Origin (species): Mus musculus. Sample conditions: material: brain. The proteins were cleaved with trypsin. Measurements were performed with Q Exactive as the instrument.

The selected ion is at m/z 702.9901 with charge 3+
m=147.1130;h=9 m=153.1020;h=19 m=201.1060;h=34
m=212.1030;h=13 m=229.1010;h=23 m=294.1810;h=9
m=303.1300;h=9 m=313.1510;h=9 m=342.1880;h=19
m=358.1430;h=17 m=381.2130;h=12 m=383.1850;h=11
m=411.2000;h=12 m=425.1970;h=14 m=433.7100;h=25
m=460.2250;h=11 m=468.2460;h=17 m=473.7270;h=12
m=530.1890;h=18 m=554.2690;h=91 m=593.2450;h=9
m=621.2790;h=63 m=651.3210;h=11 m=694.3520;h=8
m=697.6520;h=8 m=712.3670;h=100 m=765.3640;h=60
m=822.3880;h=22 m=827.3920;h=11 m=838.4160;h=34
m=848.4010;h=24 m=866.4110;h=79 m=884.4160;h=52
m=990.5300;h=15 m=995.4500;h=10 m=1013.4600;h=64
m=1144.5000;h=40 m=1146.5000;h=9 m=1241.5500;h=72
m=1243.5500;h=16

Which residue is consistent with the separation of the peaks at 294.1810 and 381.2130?
The gap comes to 87.0320. The residue that fits is serine (S), residue mass 87.0320.

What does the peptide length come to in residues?
Residues: 19.

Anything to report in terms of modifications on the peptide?
No, none to report.

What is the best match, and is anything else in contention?
- ANRPDPNTPMEGDPFSSFK [99%]

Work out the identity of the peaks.
147.11 [y(1)] | 294.18 [y(2)] | 381.21 [y(3)] | 468.25 [y(4)] | 712.37 [y(6)] | 827.39 [y(7)] | 884.42 [y(8)] | 1013.46 [y(9)] | 1144.50 [y(10)] | 1241.55 [y(11)] | 621.28 [y(11)^2] | 342.19 [b(3)] | 554.27 [b(5)] | 651.32 [b(6)] | 765.36 [b(7)] | 383.19 [b(7)^2] | 866.41 [b(8)] | 433.71 [b(8)^2] | 694.35 [y(6)-H2O] | 995.45 [y(9)-H2O] | 848.40 [b(8)-H2O] | 425.20 [b(8)-NH3^2] | 473.73 [b(9)-NH3^2] | 838.42 [a(8)] | 201.11 [internal-PM-CO] | 212.10 [internal-PN] | 229.10 [internal-PM] | 313.15 [internal-PNT] | 358.14 [internal-PME] | 530.19 [internal-PMEGD]